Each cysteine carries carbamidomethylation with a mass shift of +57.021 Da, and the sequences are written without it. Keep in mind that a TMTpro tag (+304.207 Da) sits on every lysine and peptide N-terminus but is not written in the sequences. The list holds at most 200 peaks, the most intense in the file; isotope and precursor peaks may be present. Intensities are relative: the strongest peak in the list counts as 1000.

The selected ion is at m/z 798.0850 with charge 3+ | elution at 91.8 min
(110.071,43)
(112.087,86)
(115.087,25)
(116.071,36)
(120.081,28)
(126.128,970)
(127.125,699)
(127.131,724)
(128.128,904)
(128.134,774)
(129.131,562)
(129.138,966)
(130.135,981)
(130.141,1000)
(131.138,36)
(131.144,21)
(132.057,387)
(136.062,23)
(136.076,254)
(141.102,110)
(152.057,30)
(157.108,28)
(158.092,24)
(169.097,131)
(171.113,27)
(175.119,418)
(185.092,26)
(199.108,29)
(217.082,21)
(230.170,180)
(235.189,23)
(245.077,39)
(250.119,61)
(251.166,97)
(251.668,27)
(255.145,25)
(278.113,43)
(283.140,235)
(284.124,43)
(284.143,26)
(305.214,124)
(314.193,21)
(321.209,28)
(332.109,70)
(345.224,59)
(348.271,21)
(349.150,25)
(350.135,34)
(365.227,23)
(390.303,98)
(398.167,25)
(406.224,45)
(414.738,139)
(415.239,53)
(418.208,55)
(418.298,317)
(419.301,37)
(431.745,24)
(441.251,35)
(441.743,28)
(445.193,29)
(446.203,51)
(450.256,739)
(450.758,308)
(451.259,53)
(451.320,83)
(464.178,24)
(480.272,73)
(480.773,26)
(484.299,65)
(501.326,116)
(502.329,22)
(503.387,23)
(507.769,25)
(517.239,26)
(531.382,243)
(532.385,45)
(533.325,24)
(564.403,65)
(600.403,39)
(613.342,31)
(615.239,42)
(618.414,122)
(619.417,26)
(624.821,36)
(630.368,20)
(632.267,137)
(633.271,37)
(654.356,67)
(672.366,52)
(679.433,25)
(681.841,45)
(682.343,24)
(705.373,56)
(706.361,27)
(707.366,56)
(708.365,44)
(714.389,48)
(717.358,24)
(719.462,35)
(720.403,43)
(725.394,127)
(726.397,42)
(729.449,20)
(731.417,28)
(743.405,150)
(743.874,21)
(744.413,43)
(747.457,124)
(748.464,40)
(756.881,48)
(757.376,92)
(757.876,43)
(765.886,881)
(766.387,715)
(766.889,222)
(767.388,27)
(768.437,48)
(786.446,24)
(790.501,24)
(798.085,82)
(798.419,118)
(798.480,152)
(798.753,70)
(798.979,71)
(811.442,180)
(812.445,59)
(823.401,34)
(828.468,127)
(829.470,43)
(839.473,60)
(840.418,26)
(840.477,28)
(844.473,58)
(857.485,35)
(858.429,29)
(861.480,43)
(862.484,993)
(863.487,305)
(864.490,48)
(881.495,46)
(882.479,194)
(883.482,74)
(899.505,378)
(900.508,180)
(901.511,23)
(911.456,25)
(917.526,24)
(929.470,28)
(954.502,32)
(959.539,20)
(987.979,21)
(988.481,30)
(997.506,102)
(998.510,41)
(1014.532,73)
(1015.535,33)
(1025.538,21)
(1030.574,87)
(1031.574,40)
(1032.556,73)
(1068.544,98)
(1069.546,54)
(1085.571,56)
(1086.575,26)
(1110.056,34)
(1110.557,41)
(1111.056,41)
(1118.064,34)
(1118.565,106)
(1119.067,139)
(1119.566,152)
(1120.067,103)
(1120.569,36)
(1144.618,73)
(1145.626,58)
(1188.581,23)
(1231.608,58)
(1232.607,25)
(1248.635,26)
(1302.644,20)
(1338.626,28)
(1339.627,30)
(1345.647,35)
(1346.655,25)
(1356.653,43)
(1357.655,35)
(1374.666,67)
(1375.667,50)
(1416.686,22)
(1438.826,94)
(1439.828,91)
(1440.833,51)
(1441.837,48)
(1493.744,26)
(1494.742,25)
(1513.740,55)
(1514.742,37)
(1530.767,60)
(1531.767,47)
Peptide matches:
1. LLSEDPANYADAPTEGIRR 0.99
Mods: only the fixed ones
Formula: C97[13C]7H167N27[15N]2O35
Calculated monoisotopic mass: 2391.2355 Da
Bond coverage: 16 of 18
Protein match: 5-oxoprolinase (OPLAH, O14841)
Measured neutral mass: 2391.233 Da
What each peak is:
reporter: 130.141
b5: 862.484
reporter: 130.135
reporter: 126.128
reporter: 129.138
reporter: 128.128
y14(2+): 765.886
reporter: 128.134
y8(2+): 450.256
reporter: 127.131
y14(2+) M+1: 766.387
reporter: 127.125
reporter: 129.131
y1: 175.119
y8: 899.505
b1: 418.298
y8(2+) M+1: 450.758
b5 M+1: 863.487
Imm-Y: 136.076
b2: 531.382
int(PAN): 283.140
y14(2+) M+2: 766.889
y8-17: 882.479
y8 M+1: 900.508
y7-17: 811.442
y7(2+): 414.738
int(PANYAD): 632.267
int(PA): 169.097
y7: 828.468
tag ion: 305.214
b4: 747.457
b3: 618.414
parent(3+) M+1: 798.419
y4: 501.326
int(PA-28): 141.102
y9-17: 997.506
a1: 390.303
y10-17: 1068.544
y4(2+): 251.166
y14-17(2+): 757.376
b7: 1030.574
Imm-R-17: 112.087
parent(3+): 798.085
y8-17 M+1: 883.482
y9: 1014.532
b8: 1144.618
parent(3+) M+2: 798.753
int(SED): 332.109
int(PTEGIR): 654.356
y4-17: 484.299
int(NY-28): 250.119
y14: 1530.767
y7-17 M+1: 812.445
b8 M+1: 1145.626
b5-18: 844.473
y11-17: 1231.608
y10: 1085.571
y14-17: 1513.740
y10-17 M+1: 1069.546
y7(2+) M+1: 415.239
y8(2+) M+2: 451.259
int(PANY): 446.203
y6-17: 714.389
y14-18(2+): 756.881
b5 M+2: 864.490
y14 M+1: 1531.767
y8-18: 881.495
b2 M+1: 532.385
y12(2+): 681.841
y7-17(2+): 406.224
y14-17(2+) M+1: 757.876
int(DPA): 284.124
y7 M+1: 829.470
int(NY): 278.113
y9-17 M+1: 998.510
b7 M+1: 1031.574
b4 M+1: 748.464
b3-18: 600.403
int(ED): 245.077
b1 M+1: 419.301
y14-17 M+1: 1514.742
int(PANYAD) M+1: 633.271
y11(2+): 624.821
reporter: 131.138
y12-17: 1345.647
a4: 719.462
y8-18(2+): 441.251
int(YAD): 350.135
y15(2+): 823.401
y9 M+1: 1015.535
y5-17: 613.342
y18(2+) M+1: 988.481
int(LSED): 445.193
int(PT): 199.108
y1-18: 157.108
y6: 731.417
y8-17(2+): 441.743
y4(2+) M+1: 251.668
y14(2+) M+3: 767.388
int(GI): 171.113
int(PAN) M+1: 284.143
b11: 1493.744
y10 M+1: 1086.575
b3 M+1: 619.417
int(PANYA): 517.239
y11: 1248.635
y11-17 M+1: 1232.607
int(ANY): 349.150
b11 M+1: 1494.742
int(DPAN): 398.167
y12-17 M+1: 1346.655
y9(2+): 507.769
y1-17: 158.092
int(NYAD): 464.178
y13(2+): 717.358
y12(2+) M+1: 682.343
y8 M+2: 901.511
a2: 503.387
y4 M+1: 502.329
y13-17: 1416.686
int(SE): 217.082
y18(2+): 987.979
reporter: 131.144
y2-17: 314.193
b6: 959.539
y5: 630.368
b4-18: 729.449

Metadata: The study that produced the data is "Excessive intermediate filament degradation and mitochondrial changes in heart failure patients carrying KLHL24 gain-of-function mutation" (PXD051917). Origin (species): Homo sapiens. Cleaved with trypsin. These are HCD spectra acquired on Orbitrap Exploris 480.